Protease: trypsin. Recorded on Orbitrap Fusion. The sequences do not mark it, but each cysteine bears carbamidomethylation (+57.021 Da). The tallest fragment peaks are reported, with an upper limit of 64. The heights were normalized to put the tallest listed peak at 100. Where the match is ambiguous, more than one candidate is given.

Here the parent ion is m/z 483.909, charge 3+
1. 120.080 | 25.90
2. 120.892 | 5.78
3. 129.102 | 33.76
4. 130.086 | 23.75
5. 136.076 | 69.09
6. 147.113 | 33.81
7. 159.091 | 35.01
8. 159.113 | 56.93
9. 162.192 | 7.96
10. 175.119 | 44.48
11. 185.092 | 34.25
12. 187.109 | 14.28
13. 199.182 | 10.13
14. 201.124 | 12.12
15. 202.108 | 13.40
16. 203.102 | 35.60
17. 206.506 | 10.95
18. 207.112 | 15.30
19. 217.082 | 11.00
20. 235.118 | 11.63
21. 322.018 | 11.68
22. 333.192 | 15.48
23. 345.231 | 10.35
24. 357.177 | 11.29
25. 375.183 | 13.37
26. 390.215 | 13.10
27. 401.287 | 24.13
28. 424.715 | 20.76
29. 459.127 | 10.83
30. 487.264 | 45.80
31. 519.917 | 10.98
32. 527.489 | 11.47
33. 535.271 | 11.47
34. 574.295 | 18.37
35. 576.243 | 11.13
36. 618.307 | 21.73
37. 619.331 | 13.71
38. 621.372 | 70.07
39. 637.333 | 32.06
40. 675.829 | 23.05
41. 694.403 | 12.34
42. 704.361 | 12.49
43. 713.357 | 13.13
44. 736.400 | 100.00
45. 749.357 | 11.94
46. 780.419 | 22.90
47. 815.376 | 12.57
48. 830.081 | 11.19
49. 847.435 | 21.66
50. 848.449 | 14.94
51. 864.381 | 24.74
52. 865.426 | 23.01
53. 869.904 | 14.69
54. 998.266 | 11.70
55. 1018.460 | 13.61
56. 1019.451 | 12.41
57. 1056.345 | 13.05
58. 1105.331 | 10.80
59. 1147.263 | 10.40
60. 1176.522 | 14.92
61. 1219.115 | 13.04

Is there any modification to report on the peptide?
Negative.

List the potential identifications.
VDLRDNYSPGWK, 99%

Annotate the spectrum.
129.102	y1-H2O
130.086	y1-NH3
136.076	imm Y
147.113	y1
159.091	imm W
187.109	a2
333.192	y2
357.177	b6 2+
390.215	y3
487.264	y4
574.295	y5
618.307	y10 2+
675.829	y11 2+
713.357	b6